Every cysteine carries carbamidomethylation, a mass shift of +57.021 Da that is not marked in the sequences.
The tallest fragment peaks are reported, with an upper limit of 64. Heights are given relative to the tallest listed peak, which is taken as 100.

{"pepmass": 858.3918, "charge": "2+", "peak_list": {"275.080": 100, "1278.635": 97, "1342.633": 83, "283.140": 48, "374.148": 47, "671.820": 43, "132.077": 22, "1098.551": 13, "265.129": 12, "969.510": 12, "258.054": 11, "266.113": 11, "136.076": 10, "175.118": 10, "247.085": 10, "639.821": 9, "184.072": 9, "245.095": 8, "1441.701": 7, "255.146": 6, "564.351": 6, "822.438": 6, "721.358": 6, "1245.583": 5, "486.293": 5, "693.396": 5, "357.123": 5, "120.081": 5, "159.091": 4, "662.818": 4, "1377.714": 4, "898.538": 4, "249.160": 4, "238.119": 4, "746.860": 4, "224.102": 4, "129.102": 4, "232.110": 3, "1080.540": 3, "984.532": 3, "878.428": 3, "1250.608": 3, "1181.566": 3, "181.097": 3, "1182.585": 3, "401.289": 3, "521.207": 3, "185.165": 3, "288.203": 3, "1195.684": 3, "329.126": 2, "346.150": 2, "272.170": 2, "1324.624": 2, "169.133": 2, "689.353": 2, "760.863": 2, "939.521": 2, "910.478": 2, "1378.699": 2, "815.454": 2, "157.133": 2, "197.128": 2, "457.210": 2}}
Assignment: NCVPM[Oxidation]EFEEYLLR
ID confidence: almost certain
PTMs: oxidation on M5 | Elemental formula: C75H114N18O24S2 | Calculated monoisotopic mass: 1714.7695 Da | Precursor error: -0.3 ppm | Bonds covered: 11 of 12 | Protein's organism: Homo sapiens | Observed mass: 1714.769 Da | Order not shown by the fragments: N1-C2
Marked peaks: 175.118 is y(1); 288.203 is y(2); 401.289 is y(3); 564.351 is y(4); 693.396 is y(5); 822.438 is y(6); 969.510 is y(7); 1098.551 is y(8); 1245.583 is y(9); 1342.633 is y(10); 671.820 is y(10)++; 1441.701 is y(11); 721.358 is y(11)++; 275.080 is b(2); 374.148 is b(3); 1080.540 is y(8)-H2O; 1278.635 is y(10)-CH4SO; 1324.624 is y(10)-H2O; 639.821 is y(10)-CH4SO++; 662.818 is y(10)-H2O++; 1377.714 is y(11)-CH4SO; 689.353 is y(11)-CH4SO++; 258.054 is b(2)-NH3; 357.123 is b(3)-NH3; 247.085 is a(2); 346.150 is a(3); 169.133 is VP-CO internal; 197.128 is VP internal; 245.095 is PM[Oxidation] internal; 521.207 is PM[Oxidation]EF internal; 120.081 is immonium F; 136.076 is immonium Y; 1378.699 is y(11)-CH4SO isotope

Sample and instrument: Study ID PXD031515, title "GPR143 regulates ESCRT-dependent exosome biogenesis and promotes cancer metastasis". The sample is from Homo sapiens. Which instrument? Q Exactive.